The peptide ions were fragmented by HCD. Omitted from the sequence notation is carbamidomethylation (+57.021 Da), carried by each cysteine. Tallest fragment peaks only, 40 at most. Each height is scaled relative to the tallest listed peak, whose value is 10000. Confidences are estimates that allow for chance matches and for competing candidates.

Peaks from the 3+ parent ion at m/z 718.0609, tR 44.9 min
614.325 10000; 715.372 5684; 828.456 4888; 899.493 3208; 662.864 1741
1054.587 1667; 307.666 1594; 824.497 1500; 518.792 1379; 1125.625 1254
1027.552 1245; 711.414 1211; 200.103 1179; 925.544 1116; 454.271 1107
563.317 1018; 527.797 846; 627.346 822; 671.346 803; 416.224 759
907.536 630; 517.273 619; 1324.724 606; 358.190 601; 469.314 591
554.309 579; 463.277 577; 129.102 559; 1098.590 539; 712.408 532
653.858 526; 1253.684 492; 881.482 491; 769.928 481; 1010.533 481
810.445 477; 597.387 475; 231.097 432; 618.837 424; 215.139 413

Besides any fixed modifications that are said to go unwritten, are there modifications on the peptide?
None.

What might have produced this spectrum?
KGLGLGANLTEAQALTPTGPSR
Probability correct: 99%
Could also be: none found

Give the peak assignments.
200.103 y4-NH3^2+, 215.139 internal-LT, 231.097 internal-TE, 307.666 y6^2+, 358.190 y7^2+, 416.224 y4, 454.271 b10-H2O^2+, 463.277 b10^2+, 469.314 b5, 517.273 y5, 518.792 b11-H2O^2+, 527.797 b11^2+, 554.309 b12-H2O^2+, 563.317 b12^2+, 614.325 y6, 618.837 b13-NH3^2+, 627.346 b13^2+, 653.858 b14-H2O^2+, 662.864 b14^2+, 711.414 b8, 715.372 y7, 769.928 b16^2+, 810.445 y8-H2O, 824.497 b9, 828.456 y8, 881.482 y9-H2O, 899.493 y9, 907.536 b10-H2O, 925.544 b10, 1010.533 y10-NH3, 1027.552 y10, 1054.587 b11, 1098.590 y11, 1125.625 b12, 1253.684 b13, 1324.724 b14

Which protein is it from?
G-patch domain and KOW motifs-containing protein (GPKOW, Q92917), residues 201 to 222.

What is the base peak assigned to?
m/z 614.325 is identified as y6, representing the last 6 residues (PTGPSR), charge 1+.

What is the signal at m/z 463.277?
Identity of m/z 463.277: b10^2+ - the first 10 residues (KGLGLGANLT), charge 2+.

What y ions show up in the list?
y4, y5, y6, y7, y8, y9, y10 and y11.